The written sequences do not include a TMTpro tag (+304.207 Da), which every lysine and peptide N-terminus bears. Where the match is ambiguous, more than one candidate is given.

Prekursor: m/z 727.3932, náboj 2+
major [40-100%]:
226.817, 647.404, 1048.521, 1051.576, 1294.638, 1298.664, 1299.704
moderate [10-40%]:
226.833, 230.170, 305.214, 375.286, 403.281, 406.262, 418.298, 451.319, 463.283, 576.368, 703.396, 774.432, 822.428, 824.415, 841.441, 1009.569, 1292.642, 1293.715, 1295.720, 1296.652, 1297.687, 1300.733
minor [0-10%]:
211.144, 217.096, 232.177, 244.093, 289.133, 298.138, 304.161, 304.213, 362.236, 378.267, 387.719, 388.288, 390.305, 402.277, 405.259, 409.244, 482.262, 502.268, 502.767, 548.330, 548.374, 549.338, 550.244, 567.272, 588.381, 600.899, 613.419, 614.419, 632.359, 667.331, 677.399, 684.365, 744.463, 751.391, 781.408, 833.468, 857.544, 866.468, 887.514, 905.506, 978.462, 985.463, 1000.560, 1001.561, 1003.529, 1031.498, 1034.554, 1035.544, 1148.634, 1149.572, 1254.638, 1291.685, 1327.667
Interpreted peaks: 567.272 y4; 751.391 y6 +AL; 822.428 y7 +A; 1048.521 y9 +PE; 406.262 b1 +T; 632.359 b3 +PE; 703.396 b4 +A; 774.432 b5 +A; 887.514 b6 +L; 1001.561 b7 +N; 1148.634 b8 +F; 289.133 y2-NH3; 550.244 y4-NH3; 1031.498 y9-NH3; 378.267 a1; 305.214 intact tag
Rank 1: TPEAALNFMR
Estimated confidence: confident
Mods: only the fixed ones
Formula: C58[13C]7H105N15[15N]2O18S
Calculated monoisotopic mass: 1452.7720 Da
Error: -0.1 ppm
Explained intensity: 17%
Observed mass: 1452.772 Da
Order not shown by the fragments: P2-E3, M9-R10

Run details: The protein sample was treated with trypsin for digestion. Acquisition instrument: Orbitrap Fusion Lumos.